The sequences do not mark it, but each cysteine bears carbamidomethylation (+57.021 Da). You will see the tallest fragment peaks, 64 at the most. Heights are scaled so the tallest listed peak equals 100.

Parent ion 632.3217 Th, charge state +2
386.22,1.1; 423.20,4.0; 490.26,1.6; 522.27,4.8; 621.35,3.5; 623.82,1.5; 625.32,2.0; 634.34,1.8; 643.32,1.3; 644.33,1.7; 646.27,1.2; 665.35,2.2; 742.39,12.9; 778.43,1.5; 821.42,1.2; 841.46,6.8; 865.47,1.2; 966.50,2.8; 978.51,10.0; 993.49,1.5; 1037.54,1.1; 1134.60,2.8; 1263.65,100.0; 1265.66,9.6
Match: [Acetyl]-SGVHVVAEGNPR - fairly high
Molecular formula: C53H86N18O18 | Matched intensity: 82% | Bond coverage: 7 of 11 | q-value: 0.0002 | Protein: Knr4/Smi1-like domain-containing protein (L914_16907, W2ML63) | Residues: 2-13 | Species: Phytophthora nicotianae | Observed mass: 1262.629 Da
Fragment annotation: 386.22 y3, 643.32 y6, 742.39 y7, 841.46 y8, 978.51 y9, 1134.60 y11, 423.20 b4, 522.27 b5, 821.42 b8, 623.82 prec-17^2, 1263.65 prec

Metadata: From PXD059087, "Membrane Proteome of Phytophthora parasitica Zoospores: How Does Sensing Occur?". The analysed material came from Phytophthora nicotianae. The sample: material: zoospore flagella membrane fraction; time: zoospore stage; medium: V8 liquid medium, then 2% water agar for 7 days, zoospores released in water; extract: membrane-enriched (Mem-PER), SDS-PAGE gel band in-gel tryptic digest. The digest was prepared with trypsin. Run on timsTOF Pro.